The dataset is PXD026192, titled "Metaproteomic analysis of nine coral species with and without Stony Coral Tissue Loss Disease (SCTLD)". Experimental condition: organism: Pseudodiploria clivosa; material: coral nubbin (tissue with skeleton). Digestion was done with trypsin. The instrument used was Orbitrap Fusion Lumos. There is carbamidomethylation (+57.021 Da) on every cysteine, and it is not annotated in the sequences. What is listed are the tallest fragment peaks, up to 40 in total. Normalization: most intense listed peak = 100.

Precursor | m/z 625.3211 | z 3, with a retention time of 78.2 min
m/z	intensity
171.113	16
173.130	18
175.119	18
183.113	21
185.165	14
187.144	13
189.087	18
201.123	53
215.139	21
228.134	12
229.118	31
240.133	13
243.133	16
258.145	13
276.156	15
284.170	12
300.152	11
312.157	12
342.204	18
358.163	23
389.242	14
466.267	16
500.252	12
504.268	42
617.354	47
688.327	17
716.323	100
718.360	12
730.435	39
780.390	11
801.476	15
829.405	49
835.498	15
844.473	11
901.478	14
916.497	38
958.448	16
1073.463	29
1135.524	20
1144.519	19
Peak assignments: 276.156 is y2 | 389.242 is y3 | 504.268 is y4 | 617.354 is y5 | 730.435 is y6 | 801.476 is y7 | 916.497 is y8 | 500.252 is b4 | 716.323 is b6 | 829.405 is b7 | 958.448 is b8 | 1073.463 is b9 | 1144.519 is b10 | 258.145 is y2-H2O | 688.327 is a6 | 201.123 is internal LN(+0.98)-CO | 215.139 is internal EL-CO | 229.118 is internal LN(+0.98) | 243.133 is internal EL | 342.204 is internal LID | 358.163 is internal LED
Proposed peptides:
- N(+0.98)RLN(+0.98)SELEDALIDLEK - very strong, 98%
Modified residues: deamidation on N1 and deamidation on N4
Formula: C79H132N20O32
Calculated mass: 1872.9317 Da
Precursor mass error: +5.2 ppm
Explained intensity: 69%
Backbone bonds with an ion: 10 of 15
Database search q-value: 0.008